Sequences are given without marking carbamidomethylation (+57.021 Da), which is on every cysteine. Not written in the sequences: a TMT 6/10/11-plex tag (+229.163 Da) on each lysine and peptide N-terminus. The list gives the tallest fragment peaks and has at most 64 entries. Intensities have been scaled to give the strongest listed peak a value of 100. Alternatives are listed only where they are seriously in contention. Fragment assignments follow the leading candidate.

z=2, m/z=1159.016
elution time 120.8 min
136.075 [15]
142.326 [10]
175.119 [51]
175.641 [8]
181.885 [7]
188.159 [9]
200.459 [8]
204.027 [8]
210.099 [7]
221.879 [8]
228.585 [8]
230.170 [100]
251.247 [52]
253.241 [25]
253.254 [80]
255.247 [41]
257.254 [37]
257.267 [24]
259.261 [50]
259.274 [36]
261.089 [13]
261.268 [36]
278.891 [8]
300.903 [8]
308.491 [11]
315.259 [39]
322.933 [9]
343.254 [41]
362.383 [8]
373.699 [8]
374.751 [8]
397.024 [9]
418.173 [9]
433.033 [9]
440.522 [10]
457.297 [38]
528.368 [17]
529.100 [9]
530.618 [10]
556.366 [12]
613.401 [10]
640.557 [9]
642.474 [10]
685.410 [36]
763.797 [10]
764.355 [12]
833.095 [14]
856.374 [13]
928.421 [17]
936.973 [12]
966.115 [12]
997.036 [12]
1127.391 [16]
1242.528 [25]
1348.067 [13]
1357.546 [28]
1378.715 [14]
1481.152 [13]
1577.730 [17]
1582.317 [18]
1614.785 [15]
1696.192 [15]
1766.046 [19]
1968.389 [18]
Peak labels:
175.12: y1 +R
764.36: y6
1242.53: y10
1357.55: y11 +D
343.25: b1 +L
457.30: b2 +N
556.37: b3 +V
685.41: b4 +E
418.17: y3-17
315.26: a1
528.37: a3
136.08: imm Y
230.17: tag ion
Call: LNVECDDNNSYVTEMER (confidence 99%)
Mods: only the fixed ones; Theoretical neutral mass: 2316.0201 Da; Matched intensity: 33%; Backbone bonds with an ion: 8 of 16; Organism: Mytilus galloprovincialis; Measured neutral mass: 2316.017 Da; Stretches of unproven order: C5-D6, N8-Y11, V12-E16

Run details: The sample was obtained from Mytilus galloprovincialis. Proteolysis was carried out with trypsin. The data come from LTQ Orbitrap Elite.